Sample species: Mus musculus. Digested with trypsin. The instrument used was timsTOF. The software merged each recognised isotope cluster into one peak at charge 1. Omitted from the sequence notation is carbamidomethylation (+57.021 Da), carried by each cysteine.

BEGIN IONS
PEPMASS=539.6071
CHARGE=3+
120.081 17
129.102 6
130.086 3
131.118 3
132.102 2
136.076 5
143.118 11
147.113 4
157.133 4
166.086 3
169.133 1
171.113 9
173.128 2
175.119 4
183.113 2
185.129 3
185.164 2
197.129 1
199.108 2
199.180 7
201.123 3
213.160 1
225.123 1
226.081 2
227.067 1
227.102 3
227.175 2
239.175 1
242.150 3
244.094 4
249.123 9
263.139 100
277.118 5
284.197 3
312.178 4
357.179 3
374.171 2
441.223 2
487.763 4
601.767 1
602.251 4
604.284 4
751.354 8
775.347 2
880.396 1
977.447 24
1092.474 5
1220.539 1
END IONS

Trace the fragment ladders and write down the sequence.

For precursor m/z 539.6071 and charge 3+: neutral mass 1615.799 Da.

y fragments, read from the C-terminus, starting with one water and one proton (19.018):
y1 175.119: +156.101 = R
y2 312.178: +137.059 = H
y3 441.223: +129.045 = E
y4 604.284: +163.061 = Y
y5 751.354: +147.070 = F
y6 880.396: +129.042 = E
y7 977.447: +97.051 = P
y8 1092.474: +115.027 = D
y9 1220.539: +128.065 = Q
Going from the last y ion to the whole peptide (MH+): 396.27 = a gap that this step does not resolve

b ladder, read from the N-terminal end, beginning with a proton (1.007):
b2 171.113: +170.106 = a gap consistent with A + V, or G + L/I
b3 284.197: +113.084 = L/I

Across the two ladders, b 284.197 to the complement of y 1220.539: 113.08 = L/I

Together the steps give <gap 170.106>LLQDPEFYEHR, with each open stretch written as its mass. Read L as L or I.

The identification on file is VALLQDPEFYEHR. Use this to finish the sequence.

- VA: calculated 170.106, observed 170.106
Total: 1615.799 Da calculated, 1615.799 Da from the precursor.

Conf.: 0.99
Fragment ions:
- 977.447: y7
- 120.081: immonium F
- 143.118: a2
- 171.113: b2
- 751.354: y5
- 1092.474: y8
- 136.076: immonium Y
- 604.284: y4
- 175.119: y1
- 312.178: y2
- 602.251: y9-NH3^2
- 357.179: int(LQD)
- 284.197: b3
- 441.223: y3
- 374.171: int(PEF)
- 601.767: y9-H2O^2
- 880.396: y6
- 1220.539: y9